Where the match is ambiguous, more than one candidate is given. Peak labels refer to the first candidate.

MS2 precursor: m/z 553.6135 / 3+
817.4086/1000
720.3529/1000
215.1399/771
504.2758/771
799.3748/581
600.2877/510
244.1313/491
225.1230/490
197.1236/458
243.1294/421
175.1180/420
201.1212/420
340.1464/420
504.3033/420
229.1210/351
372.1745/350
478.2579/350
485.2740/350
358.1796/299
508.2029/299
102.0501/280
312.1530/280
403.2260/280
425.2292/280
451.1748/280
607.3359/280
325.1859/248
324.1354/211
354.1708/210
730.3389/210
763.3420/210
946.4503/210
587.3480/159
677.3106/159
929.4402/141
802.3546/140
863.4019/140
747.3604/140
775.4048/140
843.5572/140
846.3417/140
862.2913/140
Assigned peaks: 175.1180 y1, 215.1399 a2, 225.1230 b2-H2O, 243.1294 b2, 244.1313 y4-NH3^2, 354.1708 b3-H2O, 372.1745 b3, 403.2260 y3, 504.2758 y4, 600.2877 b5, 720.3529 y6, 817.4086 y7, 946.4503 y8
Shortlist:
- EIEIDIEPTDTIDR | confident, 99%
Modifications: none
Molecular formula: C70H115N17O29
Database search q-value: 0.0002
Precursor neutral mass: 1657.819 Da
Order not shown by the fragments: E1-I2, I4-D5, T9-D10, I12-D13

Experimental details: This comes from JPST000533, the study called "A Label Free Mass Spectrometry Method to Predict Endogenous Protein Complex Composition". Source species: Arabidopsis thaliana. Digestion enzyme: trypsin.